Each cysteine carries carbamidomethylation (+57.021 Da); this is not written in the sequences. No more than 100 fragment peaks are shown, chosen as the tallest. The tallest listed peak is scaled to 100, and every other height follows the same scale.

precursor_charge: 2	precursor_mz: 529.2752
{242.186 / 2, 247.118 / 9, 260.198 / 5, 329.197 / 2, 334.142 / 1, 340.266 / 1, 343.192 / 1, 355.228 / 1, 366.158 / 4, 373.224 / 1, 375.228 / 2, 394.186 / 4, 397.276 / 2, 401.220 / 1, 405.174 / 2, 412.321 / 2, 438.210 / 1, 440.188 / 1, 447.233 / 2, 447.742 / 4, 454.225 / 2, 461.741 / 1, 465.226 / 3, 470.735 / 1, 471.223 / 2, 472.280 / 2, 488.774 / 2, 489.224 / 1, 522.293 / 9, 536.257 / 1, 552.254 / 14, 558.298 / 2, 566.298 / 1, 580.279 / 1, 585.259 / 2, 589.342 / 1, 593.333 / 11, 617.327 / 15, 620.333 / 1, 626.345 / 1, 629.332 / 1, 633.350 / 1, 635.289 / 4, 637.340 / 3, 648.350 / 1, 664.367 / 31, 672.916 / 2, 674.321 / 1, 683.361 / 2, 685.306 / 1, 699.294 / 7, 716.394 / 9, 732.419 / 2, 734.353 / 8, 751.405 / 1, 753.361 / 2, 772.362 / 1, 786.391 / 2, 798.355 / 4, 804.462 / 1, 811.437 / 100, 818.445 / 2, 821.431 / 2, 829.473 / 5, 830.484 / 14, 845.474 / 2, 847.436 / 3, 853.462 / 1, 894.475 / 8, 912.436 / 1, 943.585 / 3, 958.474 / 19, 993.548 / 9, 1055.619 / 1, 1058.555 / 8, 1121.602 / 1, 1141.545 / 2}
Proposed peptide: VM(+15.99)FAAFDIK, high, 99%
Elemental formula: C50H76N10O13S
Theoretical neutral mass: 1056.5314 Da
Matched intensity: 55%
Bonds covered: 7 of 8
Neutral mass: 1056.536 Da
Order not shown by the fragments: I8-K9
Peak assignments:
- 242.186: y2-H2O
- 260.198: y2
- 334.142: internal AFD
- 375.228: y3
- 394.186: b3
- 401.220: b4-CH4SO
- 465.226: b4
- 470.735: y8-H2O^2
- 471.223: y8-NH3^2
- 522.293: y4
- 536.257: b5
- 593.333: y5
- 664.367: y6
- 734.353: b7-CH4SO
- 798.355: b7
- 811.437: y7
- 847.436: b8-CH4SO
- 894.475: y8-CH4SO
- 958.474: y8

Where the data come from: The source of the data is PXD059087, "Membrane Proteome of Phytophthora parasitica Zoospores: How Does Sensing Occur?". The material is from Phytophthora nicotianae. Sample details: material: zoospore flagella membrane fraction; time: zoospore stage; medium: V8 liquid medium, then 2% water agar for 7 days, zoospores released in water; extract: membrane-enriched (Mem-PER), SDS-PAGE gel band in-gel tryptic digest. Digestion protease: trypsin. Instrument: timsTOF Pro.